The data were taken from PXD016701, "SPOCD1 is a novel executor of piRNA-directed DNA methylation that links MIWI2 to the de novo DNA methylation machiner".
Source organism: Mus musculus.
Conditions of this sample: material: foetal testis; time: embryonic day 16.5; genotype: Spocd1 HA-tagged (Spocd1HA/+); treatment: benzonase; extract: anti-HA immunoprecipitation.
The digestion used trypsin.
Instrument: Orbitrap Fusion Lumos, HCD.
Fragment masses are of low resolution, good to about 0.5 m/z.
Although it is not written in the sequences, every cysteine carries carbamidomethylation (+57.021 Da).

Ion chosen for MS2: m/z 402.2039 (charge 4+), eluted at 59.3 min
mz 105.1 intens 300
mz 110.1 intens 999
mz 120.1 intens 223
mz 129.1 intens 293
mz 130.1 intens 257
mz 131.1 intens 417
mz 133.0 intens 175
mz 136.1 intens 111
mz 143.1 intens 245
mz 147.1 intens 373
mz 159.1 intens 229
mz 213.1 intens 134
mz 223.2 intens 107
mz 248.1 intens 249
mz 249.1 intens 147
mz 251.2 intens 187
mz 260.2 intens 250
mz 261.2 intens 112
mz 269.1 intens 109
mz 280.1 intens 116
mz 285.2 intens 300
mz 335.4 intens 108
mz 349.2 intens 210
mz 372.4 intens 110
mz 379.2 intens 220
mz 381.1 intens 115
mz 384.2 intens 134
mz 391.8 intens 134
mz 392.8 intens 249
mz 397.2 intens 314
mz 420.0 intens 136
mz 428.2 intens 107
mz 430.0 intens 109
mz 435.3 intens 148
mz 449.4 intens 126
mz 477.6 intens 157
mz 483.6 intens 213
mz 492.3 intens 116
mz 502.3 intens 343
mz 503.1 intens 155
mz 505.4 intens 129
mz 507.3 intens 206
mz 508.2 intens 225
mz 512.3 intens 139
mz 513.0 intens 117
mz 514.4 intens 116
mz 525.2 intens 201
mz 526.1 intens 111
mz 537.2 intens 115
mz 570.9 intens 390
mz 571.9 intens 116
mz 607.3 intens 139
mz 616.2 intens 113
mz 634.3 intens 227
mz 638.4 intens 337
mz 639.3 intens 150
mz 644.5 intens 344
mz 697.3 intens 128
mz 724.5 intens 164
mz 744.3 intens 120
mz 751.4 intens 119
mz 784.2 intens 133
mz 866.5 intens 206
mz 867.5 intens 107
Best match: ASCFHHDLLQHLK
Confidence in the match: near certain, 99%
Alternative assignments: none close
Mods: only the fixed ones
Chemical formula: C71H108N22O19S
Bonds covered: 11 of 12
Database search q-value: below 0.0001
Protein: SPOC domain-containing protein 1 (Spocd1, B1ASB6)
Peaks accounted for:
- y1, 147.1
- y2, 260.2
- y3, 397.2
- y4, 525.2
- y5, 638.4
- y6, 751.4
- y7, 866.5
- y8++, 502.3
- y9++, 570.9
- y10++, 644.5
- y11++, 724.5
- b2, 159.1
- b7++, 428.2
- y1-H2O, 129.1
- y3-H2O, 379.2
- y4-H2O, 507.3
- y4-NH3, 508.2
- a2, 131.1
- H immonium, 110.1
- F immonium, 120.1
- y5 13C, 639.3
- y7 13C, 867.5